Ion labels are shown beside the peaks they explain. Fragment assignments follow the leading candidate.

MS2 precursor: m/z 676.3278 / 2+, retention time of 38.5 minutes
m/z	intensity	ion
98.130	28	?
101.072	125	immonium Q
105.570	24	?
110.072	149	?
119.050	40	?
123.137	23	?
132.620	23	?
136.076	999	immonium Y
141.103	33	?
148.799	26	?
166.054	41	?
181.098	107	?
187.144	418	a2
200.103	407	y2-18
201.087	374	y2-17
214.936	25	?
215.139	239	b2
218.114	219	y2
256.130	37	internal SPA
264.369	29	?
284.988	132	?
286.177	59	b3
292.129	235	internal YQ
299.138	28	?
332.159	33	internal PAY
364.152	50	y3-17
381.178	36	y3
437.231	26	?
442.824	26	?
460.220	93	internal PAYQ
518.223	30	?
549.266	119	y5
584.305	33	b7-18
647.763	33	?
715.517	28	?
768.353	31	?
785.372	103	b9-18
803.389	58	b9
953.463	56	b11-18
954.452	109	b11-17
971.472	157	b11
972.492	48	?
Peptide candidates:
1. TLAGGTTNSPAYQA	0.90
Mods: none; Elemental formula: C57H90N16O22; Precursor mass error: -0.4 ppm; Intensity explained: 81%; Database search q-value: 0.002; Observed mass: 1350.641 Da; Order taken from the database: T1-L2, G4-S9, P10-A11, Q13-A14

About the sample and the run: Conditions of this sample: organism: Helicobacter pylori. Protease used: trypsin.